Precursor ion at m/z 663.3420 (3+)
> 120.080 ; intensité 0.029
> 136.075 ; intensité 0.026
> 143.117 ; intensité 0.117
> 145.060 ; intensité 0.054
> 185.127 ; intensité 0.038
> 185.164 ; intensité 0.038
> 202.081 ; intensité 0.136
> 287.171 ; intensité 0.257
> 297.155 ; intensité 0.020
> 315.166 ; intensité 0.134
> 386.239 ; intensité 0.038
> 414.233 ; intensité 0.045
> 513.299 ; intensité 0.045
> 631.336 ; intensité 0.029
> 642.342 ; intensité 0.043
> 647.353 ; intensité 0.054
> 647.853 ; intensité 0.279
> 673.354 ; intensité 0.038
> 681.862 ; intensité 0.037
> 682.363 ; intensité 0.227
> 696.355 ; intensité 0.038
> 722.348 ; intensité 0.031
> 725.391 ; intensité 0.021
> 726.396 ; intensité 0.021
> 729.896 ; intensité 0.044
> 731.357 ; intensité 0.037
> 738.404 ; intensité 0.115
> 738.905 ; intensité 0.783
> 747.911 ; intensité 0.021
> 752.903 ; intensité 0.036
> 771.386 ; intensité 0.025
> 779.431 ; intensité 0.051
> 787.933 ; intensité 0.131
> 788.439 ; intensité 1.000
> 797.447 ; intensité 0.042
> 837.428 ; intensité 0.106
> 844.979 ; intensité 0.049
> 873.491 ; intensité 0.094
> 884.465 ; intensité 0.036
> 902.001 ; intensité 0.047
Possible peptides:
1. SGGIVIS(ph)PFR(+10)LEELTNR(+10), probability 0.99
Modified residues: phosphorylation on S7, a heavy SILAC label on R10 and a heavy SILAC label on R17
Calculated monoisotopic mass: 1987.0043 Da
Precursor error: -0.1 ppm
Source protein: Coiled-coil domain-containing protein 6 (CCDC6, Q16204)
Location: 46-62
Protein's organism: Homo sapiens
Residues the ladder does not order: S1-G2, P8-R10, L14-N16
Matched peaks: 120.080 -> immonium F; 145.060 -> b2; 185.127 -> y1; 202.081 -> b3; 287.171 -> a4; 297.155 -> b4-H2O; 315.166 -> b4; 386.239 -> a5; 414.233 -> b5; 513.299 -> y4; 642.342 -> y5; 647.853 -> y10^2+; 682.363 -> y11-H3PO4^2+; 722.348 -> y11-H2O^2+; 731.357 -> y11^2+; 738.905 -> y12-H3PO4^2+; 771.386 -> y6; 788.439 -> y13-H3PO4^2+; 837.428 -> y13^2+; 844.979 -> y14-H3PO4^2+; 873.491 -> y15-H3PO4^2+; 884.465 -> y7; 902.001 -> y16-H3PO4^2+

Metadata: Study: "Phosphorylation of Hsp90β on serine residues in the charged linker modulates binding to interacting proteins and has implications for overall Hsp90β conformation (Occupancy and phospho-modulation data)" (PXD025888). Species sampled: Homo sapiens. Mass spectrometer used: Orbitrap Fusion.